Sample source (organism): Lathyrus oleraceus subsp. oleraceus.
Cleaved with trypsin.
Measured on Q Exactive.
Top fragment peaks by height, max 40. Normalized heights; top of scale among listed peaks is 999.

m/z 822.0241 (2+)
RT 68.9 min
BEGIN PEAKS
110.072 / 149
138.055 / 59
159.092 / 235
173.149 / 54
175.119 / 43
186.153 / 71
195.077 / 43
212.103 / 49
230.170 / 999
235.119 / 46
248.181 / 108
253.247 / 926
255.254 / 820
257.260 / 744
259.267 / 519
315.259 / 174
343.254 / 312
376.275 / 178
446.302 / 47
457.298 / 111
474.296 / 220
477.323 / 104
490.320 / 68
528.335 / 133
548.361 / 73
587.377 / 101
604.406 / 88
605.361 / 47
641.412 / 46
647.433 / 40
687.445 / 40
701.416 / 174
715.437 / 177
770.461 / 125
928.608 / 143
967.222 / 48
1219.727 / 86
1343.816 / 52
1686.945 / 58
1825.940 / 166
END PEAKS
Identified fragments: 230.170 = cleaved tag, 315.259 = a1+, 343.254 = b1+, 376.275 = y1+, 446.302 = a2+, 474.296 = b2+, 477.323 = y2+, 548.361 = y3+, 587.377 = b3+, 647.433 = y4+, 687.445 = a4+, 715.437 = b4+, 928.608 = y7+
Top candidate: [TMT6plex]-LMLQPALVATK[TMT6plex] - very high, 99%
Modified residues: a TMT 6/10/11-plex tag on the N-terminus and a TMT 6/10/11-plex tag on K11
Chemical formula: C70[13C]8H137N15[15N]2O18S
Calculated mass: 1642.0257 Da
Cleavages seen: 8 of 10
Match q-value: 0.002
Source protein: RRM domain-containing protein (KIW84_010022, A0A9D5BDS9)
Location: 567-577
Neutral mass: 1642.034 Da
Stretches of unproven order: P5-L7